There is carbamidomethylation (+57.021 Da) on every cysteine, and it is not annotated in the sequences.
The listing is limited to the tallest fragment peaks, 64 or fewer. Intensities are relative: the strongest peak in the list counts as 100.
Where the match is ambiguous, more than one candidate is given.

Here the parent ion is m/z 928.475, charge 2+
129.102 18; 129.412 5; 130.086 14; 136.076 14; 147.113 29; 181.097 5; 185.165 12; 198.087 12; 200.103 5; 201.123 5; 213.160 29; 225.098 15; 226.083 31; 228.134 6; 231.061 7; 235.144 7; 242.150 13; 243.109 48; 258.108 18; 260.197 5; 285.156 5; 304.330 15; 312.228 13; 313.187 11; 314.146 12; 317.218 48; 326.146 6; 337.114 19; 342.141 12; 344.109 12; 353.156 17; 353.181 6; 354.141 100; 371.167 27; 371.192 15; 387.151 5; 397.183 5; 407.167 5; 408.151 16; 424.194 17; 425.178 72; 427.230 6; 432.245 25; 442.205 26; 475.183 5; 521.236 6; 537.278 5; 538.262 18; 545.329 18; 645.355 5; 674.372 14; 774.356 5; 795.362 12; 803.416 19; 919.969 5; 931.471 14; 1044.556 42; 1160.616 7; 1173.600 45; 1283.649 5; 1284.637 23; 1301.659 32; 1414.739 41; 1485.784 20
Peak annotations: 147.11 is y1 +K; 260.20 is y2 +L; 317.22 is y3 +G; 432.25 is y4 +D; 545.33 is y5 +I; 674.37 is y6 +E; 803.42 is y7 +E; 931.47 is y8 +Q; 1044.56 is y9 +L; 1173.60 is y10 +E; 1301.66 is y11 +Q; 1414.74 is y12 +L; 1485.78 is y13 +A; 243.11 is b2 +QN; 371.17 is b3 +Q; 442.21 is b4 +A; 129.10 is y1-H2O; 130.09 is y1-NH3; 1283.65 is y11-H2O; 1284.64 is y11-NH3; 225.10 is b2-H2O; 226.08 is b2-NH3; 353.16 is b3-H2O; 354.14 is b3-NH3; 424.19 is b4-H2O; 425.18 is b4-NH3; 537.28 is b5-H2O; 538.26 is b5-NH3; 795.36 is b7-NH3; 919.97 is prec-NH3²⁺; 200.10 is internal QA; 242.15 is internal LQ; 258.11 is internal QE; 313.19 is internal QAL; 314.15 is internal NQA; 353.18 is internal LQE-H2O; 371.19 is internal LQE; 387.15 is internal QEE; 427.23 is internal NQAL
Ranking: {"QNQALQELQEEIDGLK": 0.99}
PTMs: none
Chemical formula: C78H130N22O30
Share of listed intensity explained: 79%
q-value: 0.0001
Measured neutral mass: 1854.935 Da

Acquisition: Proteolytic enzyme: trypsin. These spectra were measured on Q Exactive.